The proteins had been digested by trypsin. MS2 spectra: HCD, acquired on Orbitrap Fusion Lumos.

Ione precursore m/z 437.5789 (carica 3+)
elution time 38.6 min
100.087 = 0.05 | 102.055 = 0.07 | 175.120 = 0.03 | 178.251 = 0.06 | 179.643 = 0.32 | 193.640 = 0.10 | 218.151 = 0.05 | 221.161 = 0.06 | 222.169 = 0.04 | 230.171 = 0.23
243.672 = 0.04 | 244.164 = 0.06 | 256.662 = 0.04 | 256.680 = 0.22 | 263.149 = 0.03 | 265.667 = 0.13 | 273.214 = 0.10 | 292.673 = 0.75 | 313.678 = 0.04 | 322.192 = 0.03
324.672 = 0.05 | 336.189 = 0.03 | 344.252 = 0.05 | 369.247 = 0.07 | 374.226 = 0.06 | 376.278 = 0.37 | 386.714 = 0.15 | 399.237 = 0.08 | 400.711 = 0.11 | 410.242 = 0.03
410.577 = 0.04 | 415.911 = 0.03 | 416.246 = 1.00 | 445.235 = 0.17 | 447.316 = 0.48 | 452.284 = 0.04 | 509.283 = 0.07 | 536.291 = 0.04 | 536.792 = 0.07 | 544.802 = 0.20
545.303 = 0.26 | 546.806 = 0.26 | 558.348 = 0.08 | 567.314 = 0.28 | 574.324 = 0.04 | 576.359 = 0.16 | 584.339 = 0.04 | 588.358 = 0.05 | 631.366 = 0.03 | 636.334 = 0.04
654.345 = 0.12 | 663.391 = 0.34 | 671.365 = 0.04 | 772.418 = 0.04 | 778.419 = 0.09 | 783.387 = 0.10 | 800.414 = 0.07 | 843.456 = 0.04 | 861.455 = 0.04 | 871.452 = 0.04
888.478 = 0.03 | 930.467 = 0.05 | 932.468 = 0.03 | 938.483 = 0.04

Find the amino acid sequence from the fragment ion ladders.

The precursor m/z of 437.5789 at charge 3+ translates to a neutral mass of 1309.715 Da.

Take water plus a proton (19.018) as the start and read the y series from the C-terminus:
y1 376.278: +357.260 = K(+229.16)
y2 447.316: +71.038 = A
y3 576.359: +129.043 = E
y4 663.391: +87.032 = S
y5 778.419: +115.028 = D
Gap from the last y ion to MH+: 532.30 = a gap that fits M(+15.99) + R, after taking off the terminal +229.16 (order open)

Partial sequence: [gap 532.30]DSEAK[+229.1629].

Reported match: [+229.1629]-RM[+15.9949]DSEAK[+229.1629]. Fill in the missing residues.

532.30 Da is [+229.1629]-RM[+15.9949], whose residues add up to 532.299.
The peptide's calculated mass is 1309.707 Da.

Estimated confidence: 0.99
Peak assignments: 376.278 is y1 +K[+229.1629]; 447.316 is y2 +A; 576.359 is y3 +E; 663.391 is y4 +S; 778.419 is y5 +D; 193.640 is b1^2 +[+229.1629]-R; 324.672 is b3^2 +M[+15.9949]D; 558.348 is y3-H2O; 861.455 is y6-CH4SO; 584.339 is b3-CH4SO; 800.414 is b5-CH4SO; 871.452 is b6-CH4SO; 416.246 is prec-CH4SO^3; 102.055 is E immonium; 230.171 is tag ion